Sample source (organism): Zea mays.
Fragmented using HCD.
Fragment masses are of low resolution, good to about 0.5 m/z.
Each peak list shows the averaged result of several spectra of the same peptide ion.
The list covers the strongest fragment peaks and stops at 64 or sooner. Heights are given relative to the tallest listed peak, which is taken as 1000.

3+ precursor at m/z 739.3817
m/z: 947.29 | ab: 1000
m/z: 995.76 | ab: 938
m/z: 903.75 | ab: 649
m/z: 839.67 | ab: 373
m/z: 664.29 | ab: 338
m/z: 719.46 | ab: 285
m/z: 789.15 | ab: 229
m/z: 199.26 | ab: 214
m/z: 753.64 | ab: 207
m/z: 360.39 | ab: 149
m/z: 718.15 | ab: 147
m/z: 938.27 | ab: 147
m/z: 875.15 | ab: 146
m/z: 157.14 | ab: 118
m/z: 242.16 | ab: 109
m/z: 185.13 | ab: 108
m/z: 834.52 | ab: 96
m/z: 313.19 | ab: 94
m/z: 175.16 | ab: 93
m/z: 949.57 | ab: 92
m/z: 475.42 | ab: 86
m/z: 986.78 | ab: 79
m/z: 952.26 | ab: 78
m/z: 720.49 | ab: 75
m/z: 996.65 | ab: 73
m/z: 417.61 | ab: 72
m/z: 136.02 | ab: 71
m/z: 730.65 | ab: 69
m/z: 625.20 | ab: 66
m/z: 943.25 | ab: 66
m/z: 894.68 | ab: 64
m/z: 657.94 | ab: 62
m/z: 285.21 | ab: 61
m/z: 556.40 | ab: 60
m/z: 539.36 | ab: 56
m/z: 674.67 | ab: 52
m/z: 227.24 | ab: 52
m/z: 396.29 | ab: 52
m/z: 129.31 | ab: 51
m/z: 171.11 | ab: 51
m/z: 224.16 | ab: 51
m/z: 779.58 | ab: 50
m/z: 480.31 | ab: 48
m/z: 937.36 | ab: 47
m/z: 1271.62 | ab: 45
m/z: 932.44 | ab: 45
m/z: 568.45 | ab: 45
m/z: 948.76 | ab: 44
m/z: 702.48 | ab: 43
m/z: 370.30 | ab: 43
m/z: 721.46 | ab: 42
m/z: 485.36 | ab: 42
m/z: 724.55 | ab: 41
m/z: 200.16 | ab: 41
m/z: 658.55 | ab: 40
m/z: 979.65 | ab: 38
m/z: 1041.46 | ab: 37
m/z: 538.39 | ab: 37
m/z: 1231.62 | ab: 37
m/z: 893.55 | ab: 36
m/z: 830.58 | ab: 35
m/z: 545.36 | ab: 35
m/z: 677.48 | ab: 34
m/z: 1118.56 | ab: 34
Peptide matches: {"LIPSGATAASVLADDDYPQRR": "99%"}
Mods: none | Formula: C95H154N28O33 | Calculated mass: 2215.1233 Da | Intensity explained: 75% | Bond coverage: 14 of 20
Annotated peaks: 947.29 = y18++; 995.76 = y19++; 903.75 = y17++; 839.67 = y15++; 664.29 = y19+++; 719.46 = y5; 789.15 = y14++; 199.26 = a2; 753.64 = y13++; 360.39 = y5++; 718.15 = y12++; 938.27 = y18-H2O++; 875.15 = y16++; 157.14 = y1-H2O; 834.52 = y6; 313.19 = y2-H2O; 175.16 = y1; 949.57 = y7; 475.42 = y7++; 720.49 = y5 M+1; 136.02 = immonium Y; 556.40 = y4; 674.67 = y11++; 227.24 = b2; 932.44 = y7-NH3; 702.48 = y5-NH3; 538.39 = y4-H2O; 1118.56 = y9-NH3